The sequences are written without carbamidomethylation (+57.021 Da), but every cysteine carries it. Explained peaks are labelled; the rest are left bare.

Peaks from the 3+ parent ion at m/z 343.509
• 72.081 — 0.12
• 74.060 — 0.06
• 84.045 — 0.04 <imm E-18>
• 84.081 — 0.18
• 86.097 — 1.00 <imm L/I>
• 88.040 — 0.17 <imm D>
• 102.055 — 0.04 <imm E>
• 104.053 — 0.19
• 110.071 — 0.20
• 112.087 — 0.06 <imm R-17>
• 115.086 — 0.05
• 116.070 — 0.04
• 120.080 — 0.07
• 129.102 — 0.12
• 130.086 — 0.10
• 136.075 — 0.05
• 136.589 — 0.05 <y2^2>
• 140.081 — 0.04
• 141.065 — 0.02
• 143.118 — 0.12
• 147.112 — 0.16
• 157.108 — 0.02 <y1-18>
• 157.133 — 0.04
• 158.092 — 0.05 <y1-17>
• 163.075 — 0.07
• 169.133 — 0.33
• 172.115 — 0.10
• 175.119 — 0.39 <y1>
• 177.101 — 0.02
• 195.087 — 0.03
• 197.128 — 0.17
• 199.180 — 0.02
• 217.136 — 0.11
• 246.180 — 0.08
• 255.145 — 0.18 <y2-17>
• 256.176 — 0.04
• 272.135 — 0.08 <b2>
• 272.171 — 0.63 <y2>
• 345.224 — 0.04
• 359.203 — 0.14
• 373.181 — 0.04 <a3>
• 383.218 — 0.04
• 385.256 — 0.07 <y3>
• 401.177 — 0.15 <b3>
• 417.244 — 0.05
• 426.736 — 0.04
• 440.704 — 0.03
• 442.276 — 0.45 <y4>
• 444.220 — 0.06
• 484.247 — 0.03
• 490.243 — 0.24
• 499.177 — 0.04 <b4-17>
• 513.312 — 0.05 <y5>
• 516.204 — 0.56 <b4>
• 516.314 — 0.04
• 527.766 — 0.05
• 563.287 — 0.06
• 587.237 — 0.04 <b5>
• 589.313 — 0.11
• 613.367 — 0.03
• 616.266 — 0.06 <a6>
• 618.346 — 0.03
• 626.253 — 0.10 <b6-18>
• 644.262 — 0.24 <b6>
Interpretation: RDEDAGLPR - 99%
Modifications: none | Explained intensity: 56% | Bonds covered: 7 of 8 | Protein: Serine/threonine-protein kinase Nek8 (Nek8, Q91ZR4) | Observed mass: 1027.505 Da

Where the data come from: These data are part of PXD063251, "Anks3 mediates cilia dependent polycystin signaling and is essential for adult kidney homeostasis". Source species: Mus musculus. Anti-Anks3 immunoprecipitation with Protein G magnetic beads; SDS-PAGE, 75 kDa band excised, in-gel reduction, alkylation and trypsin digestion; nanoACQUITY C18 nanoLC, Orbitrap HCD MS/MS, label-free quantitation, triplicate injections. Experimental condition: strain: Pkd1 flox/flox; Pax8rtTA; TetOCre; material: primary kidney cell culture; extract: anti-Anks3 immunoprecipitate, 75 kDa gel band. Protease used: trypsin. Spectra from Q Exactive Plus.